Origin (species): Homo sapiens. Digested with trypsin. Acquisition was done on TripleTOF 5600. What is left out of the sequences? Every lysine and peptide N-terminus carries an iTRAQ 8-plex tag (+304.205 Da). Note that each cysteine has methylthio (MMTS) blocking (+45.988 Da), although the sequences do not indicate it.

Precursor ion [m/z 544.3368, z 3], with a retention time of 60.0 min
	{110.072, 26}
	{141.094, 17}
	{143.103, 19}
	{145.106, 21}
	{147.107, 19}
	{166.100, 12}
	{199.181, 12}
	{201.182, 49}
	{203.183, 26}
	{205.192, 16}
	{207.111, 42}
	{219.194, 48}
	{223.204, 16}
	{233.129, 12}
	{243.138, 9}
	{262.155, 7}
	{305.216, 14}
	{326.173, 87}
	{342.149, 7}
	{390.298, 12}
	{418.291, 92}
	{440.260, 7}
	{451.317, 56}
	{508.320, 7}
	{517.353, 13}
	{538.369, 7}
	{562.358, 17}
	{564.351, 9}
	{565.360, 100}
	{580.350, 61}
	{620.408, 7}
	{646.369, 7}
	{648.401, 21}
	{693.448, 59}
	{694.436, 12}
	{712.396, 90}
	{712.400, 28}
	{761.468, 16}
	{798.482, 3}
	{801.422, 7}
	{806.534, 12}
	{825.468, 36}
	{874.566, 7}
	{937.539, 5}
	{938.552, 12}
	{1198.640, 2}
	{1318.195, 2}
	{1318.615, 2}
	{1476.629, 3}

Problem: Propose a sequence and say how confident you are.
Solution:
1) LFM[Oxidation]LLLEK	0.99

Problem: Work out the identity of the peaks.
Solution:
390.298 a1
418.291 b1
451.317 y1
562.358 y2-H2O
565.360 b2
580.350 y2
648.401 b3-CH4SO
693.448 y3
712.400 b3
806.534 y4
825.468 b4
874.566 b5-CH4SO
938.552 b5

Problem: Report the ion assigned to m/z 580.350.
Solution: The ion y2 accounts for m/z 580.350: the last 2 residues (EK), charge 1+.

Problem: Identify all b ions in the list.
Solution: b1, b2, b3, b4 and b5.

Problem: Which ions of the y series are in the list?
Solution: y1, y2, y3 and y4.